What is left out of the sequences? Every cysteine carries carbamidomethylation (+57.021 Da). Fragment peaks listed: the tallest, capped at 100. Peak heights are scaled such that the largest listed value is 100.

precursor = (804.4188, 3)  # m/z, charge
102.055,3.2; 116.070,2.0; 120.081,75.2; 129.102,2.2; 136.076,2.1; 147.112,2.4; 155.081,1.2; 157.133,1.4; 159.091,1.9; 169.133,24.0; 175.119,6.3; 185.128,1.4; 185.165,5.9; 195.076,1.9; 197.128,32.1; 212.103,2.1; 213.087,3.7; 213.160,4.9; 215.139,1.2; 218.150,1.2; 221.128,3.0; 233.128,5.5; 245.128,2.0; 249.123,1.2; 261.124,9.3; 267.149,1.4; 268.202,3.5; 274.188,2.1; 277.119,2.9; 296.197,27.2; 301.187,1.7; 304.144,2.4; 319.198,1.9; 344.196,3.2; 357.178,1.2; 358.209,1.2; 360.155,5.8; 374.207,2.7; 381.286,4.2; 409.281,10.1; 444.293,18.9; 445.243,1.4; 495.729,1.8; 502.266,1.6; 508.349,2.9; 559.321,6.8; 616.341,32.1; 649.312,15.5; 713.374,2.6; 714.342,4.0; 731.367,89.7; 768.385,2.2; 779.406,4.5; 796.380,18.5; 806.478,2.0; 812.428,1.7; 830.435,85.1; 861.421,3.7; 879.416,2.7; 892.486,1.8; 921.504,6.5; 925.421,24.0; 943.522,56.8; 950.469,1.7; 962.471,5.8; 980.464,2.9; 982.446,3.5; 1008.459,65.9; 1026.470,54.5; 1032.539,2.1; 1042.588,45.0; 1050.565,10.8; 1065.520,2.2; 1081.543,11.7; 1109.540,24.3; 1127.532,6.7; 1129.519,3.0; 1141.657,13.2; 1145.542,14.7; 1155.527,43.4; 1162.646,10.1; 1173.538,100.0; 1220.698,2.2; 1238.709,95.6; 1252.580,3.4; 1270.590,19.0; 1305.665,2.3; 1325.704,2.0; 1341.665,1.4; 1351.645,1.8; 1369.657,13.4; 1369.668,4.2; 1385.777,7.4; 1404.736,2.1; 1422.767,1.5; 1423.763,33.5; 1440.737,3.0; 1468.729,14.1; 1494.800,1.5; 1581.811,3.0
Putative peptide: RM(ox)PTFFETFPVVLVDGDGIVR
How sure: 0.99
Modifications: oxidation on M2
Mass error: -0.4 ppm
Share of listed intensity explained: 86%
Cleavages seen: 16 of 20
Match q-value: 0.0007
Measured neutral mass: 2410.235 Da
Order not fixed by the main ion series: R1-M2, P3-F5, G18-I19
Matched peaks: 102.06 (E immonium), 120.08 (F immonium), 169.13 (internal PV-CO), 175.12 (y1), 185.17 (internal VL-CO), 197.13 (internal PV), 213.16 (internal VL), 221.13 (internal TF-CO), 245.13 (internal FP), 249.12 (internal TF), 274.19 (y2), 277.12 (internal FE), 296.20 (internal PVV), 304.14 (b2), 344.20 (internal FPV), 357.18 (y7-H2O 2+), 409.28 (internal PVVL), 444.29 (y4), 445.24 (internal TFPV), 508.35 (internal PVVLV), 559.32 (y5), 616.34 (y6), 649.31 (b5), 714.34 (y7-NH3), 731.37 (y7), 768.39 (a6), 796.38 (b6), 812.43 (y8-H2O), 830.44 (y8), 861.42 (b7-CH4SO), 925.42 (b7), 943.52 (y9), 962.47 (b8-CH4SO), 1008.46 (b8-H2O), 1026.47 (b8), 1042.59 (y10), 1109.54 (b9-CH4SO), 1141.66 (y11), 1145.54 (a9), 1155.53 (b9-H2O), 1173.54 (b9), 1220.70 (y12-H2O), 1238.71 (y12), 1252.58 (b10-H2O), 1270.59 (b10), 1305.67 (b11-CH4SO), 1341.67 (a11), 1351.65 (b11-H2O), 1369.66 (b11), 1385.78 (y13), 1404.74 (b12-CH4SO), 1440.74 (a12), 1468.73 (b12), 1581.81 (b13)

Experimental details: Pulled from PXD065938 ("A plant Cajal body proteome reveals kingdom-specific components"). Sample: Nicotiana benthamiana. Sample conditions: material: leaf nuclear fractions and isolated Cajal bodies; extract: fluorescence-activated sorted nuclei and particles, crosslink reversed; method: label-free, Orbitrap Exploris 480, top20 HCD; pooled peak list. Proteins were subjected to digestion with trypsin. Peaks come from MaxQuant's processed lists, in which most multiply charged fragments are given as 1+.